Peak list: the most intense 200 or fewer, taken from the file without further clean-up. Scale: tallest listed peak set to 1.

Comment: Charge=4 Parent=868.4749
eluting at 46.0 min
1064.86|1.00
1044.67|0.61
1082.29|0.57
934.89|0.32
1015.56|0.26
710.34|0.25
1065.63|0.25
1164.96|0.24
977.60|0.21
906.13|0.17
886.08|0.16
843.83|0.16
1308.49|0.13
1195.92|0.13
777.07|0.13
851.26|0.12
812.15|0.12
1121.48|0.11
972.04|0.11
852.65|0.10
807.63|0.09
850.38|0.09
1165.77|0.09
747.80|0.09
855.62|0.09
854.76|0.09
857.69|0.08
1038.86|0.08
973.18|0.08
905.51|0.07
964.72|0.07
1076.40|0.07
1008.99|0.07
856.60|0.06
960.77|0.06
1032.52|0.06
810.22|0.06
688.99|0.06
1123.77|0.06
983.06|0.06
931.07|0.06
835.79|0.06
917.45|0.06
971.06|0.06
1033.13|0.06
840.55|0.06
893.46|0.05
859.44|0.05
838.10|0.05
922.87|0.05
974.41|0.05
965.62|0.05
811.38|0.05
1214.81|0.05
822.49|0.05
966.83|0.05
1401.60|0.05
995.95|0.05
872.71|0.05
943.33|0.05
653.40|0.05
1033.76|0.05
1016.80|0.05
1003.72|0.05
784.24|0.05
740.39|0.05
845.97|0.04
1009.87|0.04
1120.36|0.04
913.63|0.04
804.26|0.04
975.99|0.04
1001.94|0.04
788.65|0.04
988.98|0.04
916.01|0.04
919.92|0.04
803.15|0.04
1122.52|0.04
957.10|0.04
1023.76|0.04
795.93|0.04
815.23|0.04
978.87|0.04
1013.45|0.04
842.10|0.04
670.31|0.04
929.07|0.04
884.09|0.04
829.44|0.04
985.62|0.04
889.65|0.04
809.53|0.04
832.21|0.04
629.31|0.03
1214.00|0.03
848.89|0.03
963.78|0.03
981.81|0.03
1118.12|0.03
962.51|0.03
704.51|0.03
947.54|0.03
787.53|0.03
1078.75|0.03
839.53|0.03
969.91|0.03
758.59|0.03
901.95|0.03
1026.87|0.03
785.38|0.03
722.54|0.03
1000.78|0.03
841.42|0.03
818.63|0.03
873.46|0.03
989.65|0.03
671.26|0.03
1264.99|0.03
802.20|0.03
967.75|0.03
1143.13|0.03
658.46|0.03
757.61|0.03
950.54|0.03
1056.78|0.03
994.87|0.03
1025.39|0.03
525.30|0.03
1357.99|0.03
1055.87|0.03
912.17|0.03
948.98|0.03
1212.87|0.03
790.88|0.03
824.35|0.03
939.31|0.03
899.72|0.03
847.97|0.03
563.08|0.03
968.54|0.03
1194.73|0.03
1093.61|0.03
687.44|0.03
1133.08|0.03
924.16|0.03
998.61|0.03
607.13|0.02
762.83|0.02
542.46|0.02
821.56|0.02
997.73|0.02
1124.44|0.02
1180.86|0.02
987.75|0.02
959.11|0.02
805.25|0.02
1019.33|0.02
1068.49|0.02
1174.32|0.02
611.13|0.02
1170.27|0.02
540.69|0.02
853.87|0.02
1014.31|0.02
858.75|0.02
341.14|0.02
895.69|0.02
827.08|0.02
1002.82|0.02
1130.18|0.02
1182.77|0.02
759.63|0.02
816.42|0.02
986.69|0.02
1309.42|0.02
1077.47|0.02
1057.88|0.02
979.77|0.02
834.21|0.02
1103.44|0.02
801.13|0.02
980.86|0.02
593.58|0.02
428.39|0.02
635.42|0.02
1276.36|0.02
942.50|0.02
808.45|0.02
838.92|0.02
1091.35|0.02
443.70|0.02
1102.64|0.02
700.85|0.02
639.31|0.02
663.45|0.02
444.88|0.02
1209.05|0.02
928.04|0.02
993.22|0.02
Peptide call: INLSNQSVSTVSLPFLGM[Oxidation]GKNGPINVELELKR (probable)
Mods: oxidation on M18
Molecular formula: C152H256N42O48S
Theoretical neutral mass: 3469.8603 Da
Error: +2.9 ppm
Matched intensity: 38%
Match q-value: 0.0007
Protein: Chaperone protein DnaK (dnaK, Q4AAR4)
Protein positions: 243-274
Organism: Mesomycoplasma hyopneumoniae
Order not fixed by the main ion series: I1-N2, L3-S4, S7-V8, P14-L16, M18-V26, L28-R32
Fragment matches: y19^2 = 1064.86, b10 = 1044.67, y30^3 = 1082.29, y26^3 = 934.89, y28^3 = 1015.56, y19^3 = 710.34, y21^2 = 1164.96, y27^3 = 977.60, y16^2 = 886.08, y23^3 = 843.83, y24^2 = 1308.49, y21^3 = 777.07, b16^2 = 851.26, y20^2 = 1121.48, y20^3 = 747.80, y15^2 = 857.69, b6 = 670.31, y6 = 787.53, y5 = 658.46

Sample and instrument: The study covers Mesomycoplasma hyopneumoniae J and Mesomycoplasma hyopneumoniae 7448. Protein extracts TCA-acetone precipitated, urea solubilised, reduced, alkylated, trypsin digested, HLB desalted; nanoLC on PepMap C18 with Orbitrap Elite data-dependent top-15 MS/MS, two technical replicates per biological replicate. Sample conditions: strain: 7448; treatment: control (no stress). The proteins were cleaved with trypsin. Mass spectrometer LTQ Orbitrap Elite, fragmentation CID. MS2 resolution: low (0.5 m/z tolerance).